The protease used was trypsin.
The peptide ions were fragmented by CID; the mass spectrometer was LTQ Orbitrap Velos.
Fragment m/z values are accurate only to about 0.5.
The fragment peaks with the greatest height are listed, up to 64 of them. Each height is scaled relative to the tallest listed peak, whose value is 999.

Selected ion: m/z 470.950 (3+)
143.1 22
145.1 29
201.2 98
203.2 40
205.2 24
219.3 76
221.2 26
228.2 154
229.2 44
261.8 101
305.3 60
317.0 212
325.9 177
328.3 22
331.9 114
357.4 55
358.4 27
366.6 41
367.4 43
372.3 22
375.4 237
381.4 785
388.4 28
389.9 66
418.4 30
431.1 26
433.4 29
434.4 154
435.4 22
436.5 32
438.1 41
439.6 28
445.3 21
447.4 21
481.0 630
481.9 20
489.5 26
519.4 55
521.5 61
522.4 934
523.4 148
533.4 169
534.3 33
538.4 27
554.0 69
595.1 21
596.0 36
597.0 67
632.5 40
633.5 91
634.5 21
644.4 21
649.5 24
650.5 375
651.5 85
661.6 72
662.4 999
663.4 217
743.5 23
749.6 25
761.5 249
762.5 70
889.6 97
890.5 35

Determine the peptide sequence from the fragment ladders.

The neutral mass calculated from the precursor m/z 470.950 and charge 3+ is 1409.828 Da.

The y ions, taken from the C-terminus, build up from water plus a proton (19.018):
y2 522.4: +503.4 = maybe A + K(+304.21); order not shown
y3 650.5: +128.1 = Q
y4 749.6: +99.1 = V
Last y ion to MH+: 661.2 = a gap of unknown composition

b series from the N-terminal end, starting value H+ (1.007):
b1 434.4: +433.4 = E with the terminal +304.21
b2 533.4: +99.0 = V
b3 662.4: +129.0 = E
b4 761.5: +99.1 = V
b5 889.6: +128.1 = Q
The gap from the last b ion to the whole peptide (MH+, less water) is 503.2, which corresponds to maybe A + K(+304.21); order not shown

Reading, N- to C-terminus: [iTRAQ8plex]-EVEVQ<gap 503.4> (unresolved stretches are given as masses).

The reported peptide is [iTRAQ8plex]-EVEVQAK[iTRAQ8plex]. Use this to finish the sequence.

AK[iTRAQ8plex] accounts for the 503.4 gap (calc. 503.337).
Whole peptide: calculated 1409.834 Da, measured 1409.828.

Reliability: high
What each peak is: b3+ = 662.4, y2+ = 522.4, b4++ = 381.4, b6++ = 481.0, y3+ = 650.5, b4+ = 761.5, y4++ = 375.4, b3+ M+1 = 663.4, y3++ = 325.9, b2+ = 533.4, b1+ = 434.4, y2+ M+1 = 523.4, b3++ = 331.9, y2++ = 261.8, b5+ = 889.6, y3-NH3+ = 633.5, y3+ M+1 = 651.5, b4+ M+1 = 762.5, y3-H2O+ = 632.5, b5+ M+1 = 890.5, b2+ M+1 = 534.3, y1-H2O+ = 433.4, y6++ = 489.5, y4+ = 749.6, b4-H2O+ = 743.5, b1+ M+1 = 435.4, b3-H2O+ = 644.4, b5++ = 445.3